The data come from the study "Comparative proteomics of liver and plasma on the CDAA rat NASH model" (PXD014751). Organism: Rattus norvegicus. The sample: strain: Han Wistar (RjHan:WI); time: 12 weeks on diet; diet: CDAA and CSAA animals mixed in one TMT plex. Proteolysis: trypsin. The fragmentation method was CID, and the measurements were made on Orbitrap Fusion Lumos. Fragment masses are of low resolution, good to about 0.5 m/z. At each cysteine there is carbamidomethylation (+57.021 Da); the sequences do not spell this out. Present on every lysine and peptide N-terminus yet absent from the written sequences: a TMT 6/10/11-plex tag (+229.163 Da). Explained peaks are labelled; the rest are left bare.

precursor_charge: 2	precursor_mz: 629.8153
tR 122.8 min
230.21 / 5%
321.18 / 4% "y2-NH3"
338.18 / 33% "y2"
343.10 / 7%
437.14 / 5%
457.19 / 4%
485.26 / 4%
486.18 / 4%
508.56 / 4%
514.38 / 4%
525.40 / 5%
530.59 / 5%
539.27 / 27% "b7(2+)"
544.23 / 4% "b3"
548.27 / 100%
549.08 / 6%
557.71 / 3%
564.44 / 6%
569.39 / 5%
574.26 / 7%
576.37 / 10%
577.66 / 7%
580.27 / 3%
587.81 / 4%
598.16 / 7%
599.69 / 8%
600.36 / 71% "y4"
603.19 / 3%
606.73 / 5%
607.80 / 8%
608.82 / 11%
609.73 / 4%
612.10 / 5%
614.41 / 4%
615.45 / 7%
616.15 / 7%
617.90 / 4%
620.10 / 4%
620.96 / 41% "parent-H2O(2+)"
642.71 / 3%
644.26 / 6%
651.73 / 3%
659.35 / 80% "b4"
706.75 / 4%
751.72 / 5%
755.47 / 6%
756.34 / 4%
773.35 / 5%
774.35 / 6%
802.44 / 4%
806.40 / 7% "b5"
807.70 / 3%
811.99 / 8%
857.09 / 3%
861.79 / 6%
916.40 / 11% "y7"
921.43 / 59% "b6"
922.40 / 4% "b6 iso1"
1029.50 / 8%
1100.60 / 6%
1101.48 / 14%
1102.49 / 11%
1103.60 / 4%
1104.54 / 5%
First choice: LNSDFDRY (99%)
Modifications: only the fixed ones; Bond coverage: 6 of 7; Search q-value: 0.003; Protein match: NADP-dependent malic enzyme (Me1, P13697); Location: 65-72; Precursor neutral mass: 1257.616 Da; Stretches of unproven order: N2-S3